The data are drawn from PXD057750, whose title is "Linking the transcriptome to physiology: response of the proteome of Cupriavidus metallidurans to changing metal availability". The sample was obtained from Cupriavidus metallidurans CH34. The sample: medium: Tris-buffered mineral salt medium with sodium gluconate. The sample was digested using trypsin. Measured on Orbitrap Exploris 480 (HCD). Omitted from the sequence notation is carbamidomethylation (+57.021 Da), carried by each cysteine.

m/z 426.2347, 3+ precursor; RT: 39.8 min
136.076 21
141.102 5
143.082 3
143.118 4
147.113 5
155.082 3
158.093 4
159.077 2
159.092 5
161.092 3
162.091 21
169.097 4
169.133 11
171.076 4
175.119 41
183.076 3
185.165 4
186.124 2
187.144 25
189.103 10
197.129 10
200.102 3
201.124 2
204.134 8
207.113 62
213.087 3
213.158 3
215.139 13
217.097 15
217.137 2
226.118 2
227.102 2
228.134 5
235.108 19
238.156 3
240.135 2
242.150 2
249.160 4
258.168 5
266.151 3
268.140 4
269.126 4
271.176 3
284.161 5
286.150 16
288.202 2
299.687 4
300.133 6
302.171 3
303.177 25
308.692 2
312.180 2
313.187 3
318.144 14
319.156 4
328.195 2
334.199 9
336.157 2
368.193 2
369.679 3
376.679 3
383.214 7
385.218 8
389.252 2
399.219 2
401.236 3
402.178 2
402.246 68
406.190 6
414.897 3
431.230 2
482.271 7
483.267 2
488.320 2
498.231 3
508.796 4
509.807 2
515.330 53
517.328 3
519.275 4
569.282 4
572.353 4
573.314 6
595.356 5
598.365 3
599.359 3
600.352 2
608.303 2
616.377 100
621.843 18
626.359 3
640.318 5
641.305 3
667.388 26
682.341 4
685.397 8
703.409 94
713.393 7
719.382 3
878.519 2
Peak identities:
147.113 → y1 +K
204.134 → y2 +G
319.156 → y3 +D
406.190 → y4 +S
519.275 → y5 +L
682.341 → y6 +Y
328.195 → b4
482.271 → b6 +PG
595.356 → b7 +I
186.124 → y2-18
240.135 → b3-17
136.076 → Imm-Y
Sequences that fit:
  KAGAPGIYLSDGK (85%)
  something else (15%)
PTMs: none
Chemical formula: C57H93N15O18
Theoretical neutral mass: 1275.6823 Da
Bond coverage: 8 of 12
Observed mass: 1275.682 Da
Order taken from the database: K1-A4, P5-G6
Another precursor seems to contribute: FSTLVQR (2+), giving y1 175.119, b2 235.108, y2 303.177, b3 336.157, y3 402.246, y4 515.330, y5 616.377, y6 703.409